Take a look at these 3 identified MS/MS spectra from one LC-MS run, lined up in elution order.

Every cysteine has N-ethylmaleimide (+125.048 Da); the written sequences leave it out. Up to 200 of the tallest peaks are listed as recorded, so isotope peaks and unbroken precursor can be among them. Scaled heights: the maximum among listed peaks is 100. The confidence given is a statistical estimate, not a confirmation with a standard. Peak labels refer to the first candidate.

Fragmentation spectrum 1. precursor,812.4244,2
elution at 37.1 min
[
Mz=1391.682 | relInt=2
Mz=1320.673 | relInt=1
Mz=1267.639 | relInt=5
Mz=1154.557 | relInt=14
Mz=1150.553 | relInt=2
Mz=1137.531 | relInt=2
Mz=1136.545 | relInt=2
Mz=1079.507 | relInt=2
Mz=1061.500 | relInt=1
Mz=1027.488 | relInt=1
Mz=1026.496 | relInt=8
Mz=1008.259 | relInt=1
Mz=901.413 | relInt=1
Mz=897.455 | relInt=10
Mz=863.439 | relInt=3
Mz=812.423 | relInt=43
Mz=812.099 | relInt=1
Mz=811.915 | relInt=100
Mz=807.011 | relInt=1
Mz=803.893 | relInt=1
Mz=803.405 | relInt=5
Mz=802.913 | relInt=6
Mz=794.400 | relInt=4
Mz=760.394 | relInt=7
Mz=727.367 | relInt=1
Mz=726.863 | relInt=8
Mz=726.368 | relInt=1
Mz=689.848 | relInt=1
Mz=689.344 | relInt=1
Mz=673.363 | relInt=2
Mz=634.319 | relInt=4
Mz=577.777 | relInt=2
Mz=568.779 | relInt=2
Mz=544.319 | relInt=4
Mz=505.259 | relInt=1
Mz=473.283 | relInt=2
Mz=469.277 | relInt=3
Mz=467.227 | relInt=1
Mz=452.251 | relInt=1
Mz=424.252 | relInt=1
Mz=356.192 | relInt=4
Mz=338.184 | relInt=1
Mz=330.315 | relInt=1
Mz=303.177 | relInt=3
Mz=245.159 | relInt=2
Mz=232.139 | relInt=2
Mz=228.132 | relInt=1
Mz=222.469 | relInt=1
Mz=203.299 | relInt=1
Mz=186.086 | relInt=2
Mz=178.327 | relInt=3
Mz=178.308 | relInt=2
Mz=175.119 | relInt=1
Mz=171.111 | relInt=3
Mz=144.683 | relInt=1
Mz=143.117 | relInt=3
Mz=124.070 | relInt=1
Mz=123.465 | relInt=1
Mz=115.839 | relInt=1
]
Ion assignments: 143.12 (a2), 171.11 (b2), 175.12 (y1), 186.09 (GQ internal), 228.13 (b3), 232.14 (y2), 303.18 (y3), 338.18 (b4-H2O), 356.19 (b4), 452.25 (b5-NH3), 467.23 (b9-NH3^2+), 469.28 (b5), 473.28 (y5), 544.32 (y6), 568.78 (y11-H2O^2+), 577.78 (y11^2+), 634.32 (y12^2+), 673.36 (y7), 689.34 (y13-H2O^2+), 689.85 (y13-NH3^2+), 726.37 (b7), 726.86 (y14^2+), 727.37 (y14^2+ isotope), 760.39 (y8), 802.91 (prec-H2O^2+), 803.41 (prec-NH3^2+), 811.92 (prec^2+), 812.42 (prec^2+ isotope), 863.44 (b8), 897.46 (y9), 1026.50 (y10), 1061.50 (b10-H2O), 1079.51 (b10), 1136.55 (y11-H2O), 1137.53 (y11-NH3), 1150.55 (b11), 1154.56 (y11), 1267.64 (y12), 1320.67 (b13), 1391.68 (b14)
Best candidate: GLGQIQEHSEAGLAGR with an M+1 precursor (confidence 0.90)
Source protein: RHTO0S13e03466g1_1 (RHTO0S_13e03466g, A0A061BAF9)
Taxon: Rhodotorula toruloides
Residues the ladder does not order: G1-L2, G12-L13

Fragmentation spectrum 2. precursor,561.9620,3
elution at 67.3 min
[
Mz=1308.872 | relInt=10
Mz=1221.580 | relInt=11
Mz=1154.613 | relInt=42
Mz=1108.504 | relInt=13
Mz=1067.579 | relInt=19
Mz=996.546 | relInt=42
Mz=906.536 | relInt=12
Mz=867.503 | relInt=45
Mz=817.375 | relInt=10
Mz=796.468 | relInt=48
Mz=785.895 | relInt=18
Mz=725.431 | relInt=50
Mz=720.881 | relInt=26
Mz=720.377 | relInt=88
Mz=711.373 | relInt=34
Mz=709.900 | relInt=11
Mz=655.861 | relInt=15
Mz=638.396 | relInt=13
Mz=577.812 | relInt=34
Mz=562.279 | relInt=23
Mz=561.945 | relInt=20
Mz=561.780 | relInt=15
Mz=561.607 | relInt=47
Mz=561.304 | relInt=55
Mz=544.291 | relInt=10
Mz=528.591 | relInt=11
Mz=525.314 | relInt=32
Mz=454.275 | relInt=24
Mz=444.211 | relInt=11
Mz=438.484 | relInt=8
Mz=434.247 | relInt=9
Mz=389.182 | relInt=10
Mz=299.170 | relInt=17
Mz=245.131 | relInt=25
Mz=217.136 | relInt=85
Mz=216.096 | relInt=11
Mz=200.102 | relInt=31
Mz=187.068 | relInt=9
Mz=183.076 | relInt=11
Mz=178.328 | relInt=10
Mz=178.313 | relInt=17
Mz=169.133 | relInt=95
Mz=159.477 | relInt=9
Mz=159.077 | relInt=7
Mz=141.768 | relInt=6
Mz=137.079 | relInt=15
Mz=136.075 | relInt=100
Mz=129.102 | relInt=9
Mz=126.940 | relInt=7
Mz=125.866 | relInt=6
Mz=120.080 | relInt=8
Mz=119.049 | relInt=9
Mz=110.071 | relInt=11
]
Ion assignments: 110.07 (immonium H), 129.10 (y1-H2O), 159.08 (SA internal), 217.14 (a2), 245.13 (b2), 454.28 (y4), 525.31 (y5), 577.81 (y12^2+), 638.40 (y6), 655.86 (y14^2+), 711.37 (y15-H2O^2+), 720.38 (y15^2+), 720.88 (y15^2+ isotope), 725.43 (y7), 785.90 (y16^2+), 796.47 (y8), 817.38 (b8), 867.50 (y9), 996.55 (y10), 1067.58 (y11), 1154.61 (y12)
Best candidate: LMEGVSAEAASLAGHLK (confidence 0.99)
Mass error: -1.2 ppm
Residues the ladder does not order: G4-V5, G14-K17

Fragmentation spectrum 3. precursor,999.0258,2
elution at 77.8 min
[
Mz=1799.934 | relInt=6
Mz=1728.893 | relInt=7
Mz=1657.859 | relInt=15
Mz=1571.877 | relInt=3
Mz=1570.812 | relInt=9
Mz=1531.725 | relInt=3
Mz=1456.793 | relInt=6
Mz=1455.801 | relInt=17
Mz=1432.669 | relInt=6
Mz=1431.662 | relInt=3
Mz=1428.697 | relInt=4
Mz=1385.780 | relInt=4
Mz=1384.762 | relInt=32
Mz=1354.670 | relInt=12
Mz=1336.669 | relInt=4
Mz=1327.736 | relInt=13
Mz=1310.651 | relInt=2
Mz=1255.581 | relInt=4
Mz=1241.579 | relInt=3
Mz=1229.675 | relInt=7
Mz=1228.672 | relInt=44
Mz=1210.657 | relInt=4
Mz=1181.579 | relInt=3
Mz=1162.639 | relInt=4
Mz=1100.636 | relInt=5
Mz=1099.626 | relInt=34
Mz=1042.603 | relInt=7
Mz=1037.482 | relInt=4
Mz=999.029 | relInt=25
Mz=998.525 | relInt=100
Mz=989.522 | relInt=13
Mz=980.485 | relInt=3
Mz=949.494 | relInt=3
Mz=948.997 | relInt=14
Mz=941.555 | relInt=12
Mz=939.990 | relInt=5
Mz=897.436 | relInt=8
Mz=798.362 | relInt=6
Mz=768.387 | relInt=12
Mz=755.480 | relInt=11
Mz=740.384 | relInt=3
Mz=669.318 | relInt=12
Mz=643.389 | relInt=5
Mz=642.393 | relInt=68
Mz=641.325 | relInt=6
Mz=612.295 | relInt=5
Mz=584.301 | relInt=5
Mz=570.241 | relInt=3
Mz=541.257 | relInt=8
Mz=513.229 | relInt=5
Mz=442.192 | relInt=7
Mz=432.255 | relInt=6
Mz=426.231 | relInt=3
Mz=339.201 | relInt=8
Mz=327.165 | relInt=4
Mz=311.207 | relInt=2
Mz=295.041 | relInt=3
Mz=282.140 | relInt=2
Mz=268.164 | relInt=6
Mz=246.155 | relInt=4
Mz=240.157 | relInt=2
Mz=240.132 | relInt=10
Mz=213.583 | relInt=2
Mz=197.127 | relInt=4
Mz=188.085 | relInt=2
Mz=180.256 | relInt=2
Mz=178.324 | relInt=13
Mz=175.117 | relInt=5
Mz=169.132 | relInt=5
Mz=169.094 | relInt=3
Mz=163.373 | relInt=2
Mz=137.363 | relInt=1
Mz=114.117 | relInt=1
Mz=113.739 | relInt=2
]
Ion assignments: 169.13 (a2), 175.12 (y1), 197.13 (b2), 240.13 (PAA internal), 246.16 (y2), 268.16 (b3), 311.21 (a4), 327.17 (PAAS internal), 339.20 (b4), 426.23 (b5), 432.26 (y4), 442.19 (PAASD internal), 513.23 (PAASDA internal), 541.26 (b6), 584.30 (a7), 612.30 (b7), 641.33 (a8), 642.39 (y6), 669.32 (b8), 755.48 (y7), 768.39 (b9), 897.44 (b10), 939.99 (y19-H2O^2+), 941.56 (y8), 949.00 (y19^2+), 949.49 (y19^2+ isotope), 989.52 (prec-H2O^2+), 998.53 (prec^2+), 999.03 (prec^2+ isotope), 1037.48 (b12-H2O), 1042.60 (y9), 1099.63 (y10), 1100.64 (y10 isotope), 1210.66 (y11-H2O), 1228.67 (y11), 1229.68 (y11 isotope), 1241.58 (b13), 1327.74 (y12), 1336.67 (b14-H2O), 1354.67 (b14), 1384.76 (y13), 1455.80 (y14), 1456.79 (y14 isotope), 1570.81 (y15), 1657.86 (y16), 1728.89 (y17), 1799.93 (y18)
Best candidate: VPAASDAGVEGTWIPISVAR with an M+1 precursor (confidence 0.99)
Residues the ladder does not order: P15-I16, S17-V18

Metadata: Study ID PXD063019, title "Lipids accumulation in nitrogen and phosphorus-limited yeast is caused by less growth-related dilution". Species in the dataset: Yarrowia lipolytica and Rhodotorula toruloides. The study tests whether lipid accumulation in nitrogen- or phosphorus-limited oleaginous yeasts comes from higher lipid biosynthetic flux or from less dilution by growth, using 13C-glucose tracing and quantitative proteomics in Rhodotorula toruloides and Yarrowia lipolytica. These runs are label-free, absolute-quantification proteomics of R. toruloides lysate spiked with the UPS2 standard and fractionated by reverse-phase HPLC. Cryomilled cells lysed in SDS, reduced, NEM-alkylated, methanol-chloroform precipitated, UPS2 spiked, LysC/trypsin digested, medium-pH reverse-phase fractionated into 24 fractions; label-free DDA on nLC-1200 with Orbitrap Fusion Lumos, 90-min gradient. Sample details: strain: IFO0880; material: cells; method: label-free data-dependent acquisition, Orbitrap Fusion Lumos. Digest: trypsin. Fragmentation = HCD.